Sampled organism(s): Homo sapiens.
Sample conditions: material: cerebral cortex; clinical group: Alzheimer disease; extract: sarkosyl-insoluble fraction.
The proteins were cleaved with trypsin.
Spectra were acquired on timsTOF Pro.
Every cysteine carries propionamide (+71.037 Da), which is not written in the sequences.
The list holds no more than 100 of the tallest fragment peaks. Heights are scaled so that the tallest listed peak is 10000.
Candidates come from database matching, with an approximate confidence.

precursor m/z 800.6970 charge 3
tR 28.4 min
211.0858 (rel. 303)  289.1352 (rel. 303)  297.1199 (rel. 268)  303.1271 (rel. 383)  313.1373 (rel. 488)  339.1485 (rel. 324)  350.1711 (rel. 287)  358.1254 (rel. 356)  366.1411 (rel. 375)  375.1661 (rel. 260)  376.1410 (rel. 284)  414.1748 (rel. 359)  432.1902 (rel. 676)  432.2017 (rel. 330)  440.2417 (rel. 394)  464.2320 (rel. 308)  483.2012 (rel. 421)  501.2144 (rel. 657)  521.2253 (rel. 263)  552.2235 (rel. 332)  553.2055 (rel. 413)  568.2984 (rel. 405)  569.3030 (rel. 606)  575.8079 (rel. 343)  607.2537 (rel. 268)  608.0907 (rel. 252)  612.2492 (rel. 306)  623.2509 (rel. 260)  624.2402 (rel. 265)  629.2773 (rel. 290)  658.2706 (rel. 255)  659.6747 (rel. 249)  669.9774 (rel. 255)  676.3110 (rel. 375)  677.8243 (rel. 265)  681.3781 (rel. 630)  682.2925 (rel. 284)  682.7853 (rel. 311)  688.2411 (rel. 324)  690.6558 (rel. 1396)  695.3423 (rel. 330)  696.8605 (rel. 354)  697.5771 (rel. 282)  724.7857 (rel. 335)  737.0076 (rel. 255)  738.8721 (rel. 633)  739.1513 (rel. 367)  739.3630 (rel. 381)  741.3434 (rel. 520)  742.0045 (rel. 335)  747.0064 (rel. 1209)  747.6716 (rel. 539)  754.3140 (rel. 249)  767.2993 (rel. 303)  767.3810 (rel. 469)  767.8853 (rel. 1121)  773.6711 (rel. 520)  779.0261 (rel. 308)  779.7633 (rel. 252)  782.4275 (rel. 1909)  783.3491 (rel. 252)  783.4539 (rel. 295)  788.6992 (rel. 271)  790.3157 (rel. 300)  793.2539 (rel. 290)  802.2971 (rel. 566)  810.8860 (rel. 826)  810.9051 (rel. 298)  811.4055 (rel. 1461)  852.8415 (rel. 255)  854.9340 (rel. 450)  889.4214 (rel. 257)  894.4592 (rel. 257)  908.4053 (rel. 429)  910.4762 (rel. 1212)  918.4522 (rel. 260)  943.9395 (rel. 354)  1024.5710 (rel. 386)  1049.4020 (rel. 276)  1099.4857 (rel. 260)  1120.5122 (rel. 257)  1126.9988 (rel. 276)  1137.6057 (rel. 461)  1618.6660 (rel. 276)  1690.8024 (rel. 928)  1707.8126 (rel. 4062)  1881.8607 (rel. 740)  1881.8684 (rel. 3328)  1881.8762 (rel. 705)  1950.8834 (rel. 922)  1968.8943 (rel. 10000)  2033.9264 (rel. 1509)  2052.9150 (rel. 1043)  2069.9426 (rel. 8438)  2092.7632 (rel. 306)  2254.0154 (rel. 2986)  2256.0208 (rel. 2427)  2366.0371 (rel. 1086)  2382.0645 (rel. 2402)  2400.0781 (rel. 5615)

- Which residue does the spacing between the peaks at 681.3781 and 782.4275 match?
  The separation is 101.0494, consistent with threonine (T) at residue mass 101.0477.

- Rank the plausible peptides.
  GSWTSCSSGSHDNIQTIQHQR [0.99]

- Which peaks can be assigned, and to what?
  internal SWT (375.1661) | b4-18 (414.1748) | b4 (432.1902) | y3 (440.2417) | b5-18 (501.2144) | y4 (568.2984) | y9(2+) (569.3030) | y5 (681.3781) | y18(3+) (690.6558) | y11(2+) (695.3423) | y12(2+) (738.8721) | y13(2+) (767.3810) | y6 (782.4275) | y14(2+) (810.8860) | y7 (910.4762) | y9 (1137.6057) | b15 (1618.6660) | y15-17 (1690.8024) | y15 (1707.8126) | y16 (1881.8607) | y17-18 (1950.8834) | y17 (1968.8943) | y18-17 (2052.9150) | y18 (2069.9426) | y19 (2256.0208) | parent (2400.0781)